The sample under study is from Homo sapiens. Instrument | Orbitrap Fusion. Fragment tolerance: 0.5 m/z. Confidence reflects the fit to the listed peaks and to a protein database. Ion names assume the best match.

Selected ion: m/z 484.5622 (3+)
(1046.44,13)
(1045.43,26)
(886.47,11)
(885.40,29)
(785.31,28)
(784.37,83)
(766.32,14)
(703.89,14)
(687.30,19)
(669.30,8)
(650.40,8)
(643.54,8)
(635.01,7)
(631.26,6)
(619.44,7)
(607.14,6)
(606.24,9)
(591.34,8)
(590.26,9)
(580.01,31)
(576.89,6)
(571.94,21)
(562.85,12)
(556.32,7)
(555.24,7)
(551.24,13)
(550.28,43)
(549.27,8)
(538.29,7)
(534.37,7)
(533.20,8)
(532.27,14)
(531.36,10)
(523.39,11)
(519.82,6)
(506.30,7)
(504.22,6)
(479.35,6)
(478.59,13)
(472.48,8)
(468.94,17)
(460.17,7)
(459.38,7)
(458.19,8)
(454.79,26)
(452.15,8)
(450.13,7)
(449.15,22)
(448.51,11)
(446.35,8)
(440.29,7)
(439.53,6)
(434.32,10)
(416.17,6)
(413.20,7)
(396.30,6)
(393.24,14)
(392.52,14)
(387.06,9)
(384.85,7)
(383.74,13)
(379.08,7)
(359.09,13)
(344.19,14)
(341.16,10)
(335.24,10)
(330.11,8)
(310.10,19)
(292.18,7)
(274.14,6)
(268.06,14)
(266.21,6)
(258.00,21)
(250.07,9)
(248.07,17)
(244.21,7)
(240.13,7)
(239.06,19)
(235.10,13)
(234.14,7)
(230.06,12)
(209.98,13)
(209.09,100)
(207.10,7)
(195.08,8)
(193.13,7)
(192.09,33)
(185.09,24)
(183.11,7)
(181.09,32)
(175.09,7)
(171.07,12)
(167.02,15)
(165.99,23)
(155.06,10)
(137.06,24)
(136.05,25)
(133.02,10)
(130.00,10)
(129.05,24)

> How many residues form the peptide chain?
Residues: 12.

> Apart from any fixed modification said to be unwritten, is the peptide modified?
Yes, this peptide carries carbamidomethylation on C5 and a heavy SILAC label on R12.

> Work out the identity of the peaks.
b2 209.09; y6 784.37; y4 550.28; a2 181.09; y7 885.40; y6+i 785.31; y8 1045.43; imm(Y) 136.05; y1 185.09; y3 449.15; y9²⁺ 571.94; y5 687.30; b3 310.10; y5²⁺ 344.19; y4-H2O 532.27; y4+i 551.24; precursor-H2O³⁺ 478.59; y8+i 1046.44; y8²⁺ 523.39; y7+i 886.47; b8²⁺ 452.15; y5-H2O 669.30; y2-H2O 330.11; y3+i 450.13; b3-H2O 292.18

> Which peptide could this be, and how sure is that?
AHTPC[+57.0215]TPHTTYR[+10.0083]
P(correct): 0.99